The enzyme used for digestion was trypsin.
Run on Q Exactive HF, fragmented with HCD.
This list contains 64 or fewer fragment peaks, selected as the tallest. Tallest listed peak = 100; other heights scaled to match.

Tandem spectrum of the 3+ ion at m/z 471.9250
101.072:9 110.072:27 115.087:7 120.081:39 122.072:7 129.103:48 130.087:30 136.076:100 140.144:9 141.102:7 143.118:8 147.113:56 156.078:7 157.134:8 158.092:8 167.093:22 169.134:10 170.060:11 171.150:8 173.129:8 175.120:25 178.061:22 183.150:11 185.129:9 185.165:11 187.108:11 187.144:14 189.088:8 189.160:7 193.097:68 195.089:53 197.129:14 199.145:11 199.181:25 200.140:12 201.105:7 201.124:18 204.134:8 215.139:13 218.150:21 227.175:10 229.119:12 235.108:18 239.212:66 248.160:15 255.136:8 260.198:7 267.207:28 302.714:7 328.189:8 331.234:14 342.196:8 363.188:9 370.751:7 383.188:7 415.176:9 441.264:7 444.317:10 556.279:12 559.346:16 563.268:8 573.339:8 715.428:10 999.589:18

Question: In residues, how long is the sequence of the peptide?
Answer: 13 amino acid residues.

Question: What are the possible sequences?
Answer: GYGHPMLVDILAK - 99%

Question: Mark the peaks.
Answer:
147.113: y1 +K
218.150: y2 +A
331.234: y3 +L
444.317: y4 +I
559.346: y5 +D
999.589: y9
415.176: b4
129.103: y1-H2O
130.087: y1-NH3
200.140: y2-H2O
201.124: y2-NH3
193.097: a2
328.189: internal LVD
556.279: internal PMLVD
110.072: imm(H)
136.076: imm(Y)

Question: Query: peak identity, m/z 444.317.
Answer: Peak m/z 444.317 -> y4: the last 4 residues (ILAK), charge 1+.

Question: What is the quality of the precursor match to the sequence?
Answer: Error +3.2 ppm vs. calculated m/z 471.9235.